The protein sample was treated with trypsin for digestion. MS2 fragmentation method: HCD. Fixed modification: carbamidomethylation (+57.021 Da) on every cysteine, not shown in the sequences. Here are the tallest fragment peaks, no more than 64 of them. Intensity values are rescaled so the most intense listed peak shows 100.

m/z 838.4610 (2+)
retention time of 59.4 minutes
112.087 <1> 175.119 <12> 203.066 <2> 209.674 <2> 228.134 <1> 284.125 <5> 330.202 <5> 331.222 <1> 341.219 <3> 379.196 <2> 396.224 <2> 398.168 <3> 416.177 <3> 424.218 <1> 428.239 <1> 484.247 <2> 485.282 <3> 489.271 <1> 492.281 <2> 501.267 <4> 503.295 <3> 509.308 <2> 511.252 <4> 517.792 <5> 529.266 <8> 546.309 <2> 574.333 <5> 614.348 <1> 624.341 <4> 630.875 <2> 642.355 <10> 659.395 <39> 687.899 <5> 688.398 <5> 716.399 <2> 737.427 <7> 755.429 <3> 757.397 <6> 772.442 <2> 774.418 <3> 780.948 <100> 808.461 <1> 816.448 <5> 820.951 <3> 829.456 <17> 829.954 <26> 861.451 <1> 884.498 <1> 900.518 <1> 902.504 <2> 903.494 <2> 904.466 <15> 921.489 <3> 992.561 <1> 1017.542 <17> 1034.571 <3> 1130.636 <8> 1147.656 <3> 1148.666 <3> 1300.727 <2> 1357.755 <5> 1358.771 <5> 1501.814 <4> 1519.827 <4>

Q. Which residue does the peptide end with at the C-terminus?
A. It is arginine (R).

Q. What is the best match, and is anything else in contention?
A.
#1 N(+0.98)SVGGLLLFDITNRR	0.99

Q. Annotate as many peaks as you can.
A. 112.087 Imm-R-NH3, 175.119 y1, 203.066 b2, 228.134 int(GGL), 284.125 b3-H2O, 331.222 y2, 341.219 int(GGLL), 398.168 b5-H2O, 416.177 b5, 428.239 y3-NH3, 485.282 int(ITNR), 489.271 int(LLFD), 501.267 a6, 511.252 b6-H2O, 517.792 y8^2, 529.266 b6, 546.309 y4, 574.333 y9^2, 614.348 a7, 624.341 b7-H2O, 630.875 y10^2, 642.355 b7, 659.395 y5, 687.899 y12^2, 688.398 y12^2 13C, 737.427 y13^2, 755.429 b8, 757.397 y6-NH3, 772.442 y14-NH3^2, 774.418 y6, 780.948 y14^2, 829.456 precursor-H2O^2, 829.954 precursor-NH3^2, 884.498 b9-H2O, 902.504 b9, 903.494 y7-H2O, 904.466 y7-NH3, 921.489 y7, 1017.542 b10, 1034.571 y8, 1130.636 y9-NH3, 1147.656 y9, 1148.666 y9 13C, 1300.727 y11-NH3, 1357.755 y12-NH3, 1501.814 b14

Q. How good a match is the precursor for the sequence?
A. By calculation the m/z is 838.4599, which means an error of +1.3 ppm.

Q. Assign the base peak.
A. That peak, m/z 780.948, is y14^2: the last 14 residues (SVGGLLLFDITNRR), charge 2+.

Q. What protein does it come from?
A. Ras-related protein Rab-39B (RAB39B, Q96DA2), residues 81 to 95.

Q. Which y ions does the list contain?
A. y1, y2, y4, y5, y6, y7, y8, y9, y10, y12, y13 and y14.